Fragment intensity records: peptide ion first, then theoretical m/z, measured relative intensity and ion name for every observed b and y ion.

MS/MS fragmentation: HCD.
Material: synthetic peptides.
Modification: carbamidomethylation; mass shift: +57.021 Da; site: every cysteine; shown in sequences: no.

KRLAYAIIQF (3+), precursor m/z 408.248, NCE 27
Mz 166.086 Int 81 <y(1)>
Mz 285.203 Int 2 <b(2)>
Mz 294.145 Int 2 <y(2)>
Mz 316.698 Int 2 <b(5) 2+>
Mz 352.216 Int 20 <b(6) 2+>
Mz 398.287 Int 3 <b(3)>
Mz 408.758 Int 83 <b(7) 2+>
Mz 465.300 Int 14 <b(8) 2+>
Mz 469.325 Int 5 <b(4)>
Mz 529.329 Int 2 <b(9) 2+>
Mz 632.388 Int 9 <b(5)>
Mz 703.425 Int 53 <b(6)>
Mz 816.509 Int 100 <b(7)>
Mz 929.593 Int 11 <b(8)>

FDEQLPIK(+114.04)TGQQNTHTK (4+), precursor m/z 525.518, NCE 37
Mz 147.113 Int 40 <y(1)>
Mz 248.160 Int 54 <y(2)>
Mz 263.103 Int 100 <b(2)>
Mz 300.659 Int 4 <y(5) 2+>
Mz 385.219 Int 45 <y(3)>
Mz 392.145 Int 55 <b(3)>
Mz 428.717 Int 5 <y(7) 2+>
Mz 486.267 Int 31 <y(4)>
Mz 489.595 Int 5 <y(12) 3+>
Mz 507.752 Int 12 <y(9) 2+>
Mz 520.204 Int 64 <b(4)>
Mz 543.285 Int 4 <b(8) 2+>
Mz 600.310 Int 55 <y(5)>
Mz 628.821 Int 46 <y(10) 2+>
Mz 633.288 Int 22 <b(5)>
Mz 685.363 Int 15 <y(11) 2+>
Mz 686.349 Int 6 <b(11) 2+>
Mz 728.369 Int 34 <y(6)>
Mz 730.341 Int 10 <b(6)>
Mz 733.889 Int 56 <y(12) 2+>
Mz 790.431 Int 8 <y(13) 2+>
Mz 856.427 Int 8 <y(7)>
Mz 913.449 Int 57 <y(8)>
Mz 1014.496 Int 71 <y(9)>
Mz 1256.634 Int 21 <y(10)>

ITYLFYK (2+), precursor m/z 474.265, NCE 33
Mz 147.113 Int 33 <y(1)>
Mz 215.139 Int 40 <b(2)>
Mz 310.176 Int 100 <y(2)>
Mz 367.200 Int 1 <y(5) 2+>
Mz 378.202 Int 51 <b(3)>
Mz 457.245 Int 82 <y(3)>
Mz 570.329 Int 39 <y(4)>
Mz 733.392 Int 71 <y(5)>
Mz 834.440 Int 75 <y(6)>

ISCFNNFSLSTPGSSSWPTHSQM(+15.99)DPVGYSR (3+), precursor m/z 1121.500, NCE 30
Mz 175.119 Int 7 <y(1)>
Mz 201.123 Int 5 <b(2)>
Mz 262.151 Int 6 <y(2)>
Mz 361.154 Int 6 <b(3)>
Mz 425.214 Int 3 <y(3)>
Mz 482.236 Int 7 <y(4)>
Mz 646.788 Int 3 <y(11) 2+>
Mz 678.357 Int 81 <y(6)>
Mz 736.308 Int 5 <b(6)>
Mz 745.838 Int 18 <y(13) 2+>
Mz 793.384 Int 3 <y(7)>
Mz 838.878 Int 8 <y(14) 2+>
Mz 883.377 Int 4 <b(7)>
Mz 925.910 Int 4 <y(16) 2+>
Mz 940.419 Int 5 <y(8)>
Mz 969.426 Int 4 <y(17) 2+>
Mz 970.409 Int 4 <b(8)>
Mz 997.937 Int 8 <y(18) 2+>
Mz 1046.463 Int 100 <y(19) 2+>
Mz 1068.478 Int 4 <y(9)>
Mz 1096.987 Int 23 <y(20) 2+>
Mz 1140.503 Int 35 <y(21) 2+>
Mz 1155.510 Int 11 <y(10)>
Mz 1197.045 Int 17 <y(22) 2+>
Mz 1240.561 Int 41 <y(23) 2+>
Mz 1292.569 Int 7 <y(11)>
Mz 1314.095 Int 9 <y(24) 2+>
Mz 1371.117 Int 6 <y(25) 2+>
Mz 1428.138 Int 8 <y(26) 2+>
Mz 1490.669 Int 21 <y(13)>

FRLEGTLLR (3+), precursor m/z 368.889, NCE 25
Mz 175.119 Int 22 <y(1)>
Mz 201.147 Int 8 <y(3) 2+>
Mz 209.134 Int 1 <b(3) 2+>
Mz 251.671 Int 3 <y(4) 2+>
Mz 273.655 Int 6 <b(4) 2+>
Mz 288.203 Int 100 <y(2)>
Mz 302.166 Int 2 <b(5) 2+>
Mz 304.177 Int 24 <b(2)>
Mz 352.690 Int 2 <b(6) 2+>
Mz 401.287 Int 73 <y(3)>
Mz 409.232 Int 3 <b(7) 2+>
Mz 417.261 Int 16 <b(3)>
Mz 479.296 Int 9 <y(8) 2+>
Mz 502.335 Int 11 <y(4)>
Mz 546.303 Int 22 <b(4)>
Mz 559.356 Int 25 <y(5)>
Mz 603.325 Int 28 <b(5)>
Mz 688.399 Int 1 <y(6)>
Mz 704.373 Int 19 <b(6)>
Mz 817.457 Int 1 <b(7)>

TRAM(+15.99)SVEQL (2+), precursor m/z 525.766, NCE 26
Mz 132.102 Int 16 <y(1)>
Mz 258.156 Int 4 <b(2)>
Mz 260.160 Int 20 <y(2)>
Mz 282.134 Int 2 <b(5) 2+>
Mz 331.668 Int 13 <b(6) 2+>
Mz 389.203 Int 5 <y(3)>
Mz 396.189 Int 28 <b(7) 2+>
Mz 460.219 Int 17 <b(8) 2+>
Mz 476.229 Int 13 <b(4)>
Mz 563.261 Int 13 <b(5)>
Mz 662.329 Int 92 <b(6)>
Mz 791.372 Int 100 <b(7)>
Mz 919.430 Int 40 <b(8)>

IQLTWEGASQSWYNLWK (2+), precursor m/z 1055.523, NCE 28
Mz 147.113 Int 9 <y(1)>
Mz 242.150 Int 100 <b(2)>
Mz 333.192 Int 26 <y(2)>
Mz 355.234 Int 26 <b(3)>
Mz 456.282 Int 9 <b(4)>
Mz 560.319 Int 13 <y(4)>
Mz 642.361 Int 9 <b(5)>
Mz 723.382 Int 30 <y(5)>
Mz 771.404 Int 9 <b(6)>
Mz 996.494 Int 30 <y(7)>
Mz 1211.584 Int 52 <y(9)>
Mz 1282.621 Int 13 <y(10)>
Mz 1339.643 Int 83 <y(11)>
Mz 1468.686 Int 26 <y(12)>
Mz 1654.765 Int 17 <y(13)>